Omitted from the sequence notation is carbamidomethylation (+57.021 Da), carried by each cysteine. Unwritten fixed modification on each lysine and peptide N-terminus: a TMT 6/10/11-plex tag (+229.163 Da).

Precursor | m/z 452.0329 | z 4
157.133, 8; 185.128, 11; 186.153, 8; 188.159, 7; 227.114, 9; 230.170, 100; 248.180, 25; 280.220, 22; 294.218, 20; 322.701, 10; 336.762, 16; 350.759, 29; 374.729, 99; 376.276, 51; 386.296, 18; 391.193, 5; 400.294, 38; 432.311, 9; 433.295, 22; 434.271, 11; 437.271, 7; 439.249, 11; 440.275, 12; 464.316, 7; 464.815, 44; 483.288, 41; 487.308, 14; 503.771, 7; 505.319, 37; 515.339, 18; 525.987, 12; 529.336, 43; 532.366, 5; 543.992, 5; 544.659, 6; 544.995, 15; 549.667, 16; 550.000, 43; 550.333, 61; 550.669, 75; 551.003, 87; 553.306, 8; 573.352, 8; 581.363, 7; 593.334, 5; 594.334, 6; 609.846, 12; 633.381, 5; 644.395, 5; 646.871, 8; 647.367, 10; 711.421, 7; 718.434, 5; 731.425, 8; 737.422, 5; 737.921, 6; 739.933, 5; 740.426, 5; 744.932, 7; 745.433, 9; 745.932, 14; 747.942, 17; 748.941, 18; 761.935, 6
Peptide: KLVEESREK
Estimated confidence: 99%
Theoretical neutral mass: 1804.1027 Da | Explained intensity: 43% | From protein: Ras suppressor protein 1 (RSU1, Q15404) | Protein positions: 7-15
Assignments: 376.276: y(1) +K, 505.319: y(2) +E, 374.729: y(4)++ +SR, 439.249: y(5)++ +E, 503.771: y(6)++ +E, 553.306: y(7)++ +V, 609.846: y(8)++ +L, 294.218: b(1)++ +K, 350.759: b(2)++ +L, 400.294: b(3)++ +V, 464.815: b(4)++ +E, 529.336: b(5)++ +E, 434.271: b(7)+++ +SR, 487.308: y(2)-H2O, 644.395: y(3)-NH3, 322.701: y(3)-NH3++, 731.425: y(4)-NH3, 230.170: intact tag

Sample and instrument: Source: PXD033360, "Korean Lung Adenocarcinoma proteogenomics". Sample from Homo sapiens. Peptides were produced with trypsin as the protease. Instrument and fragmentation method: Q Exactive, HCD.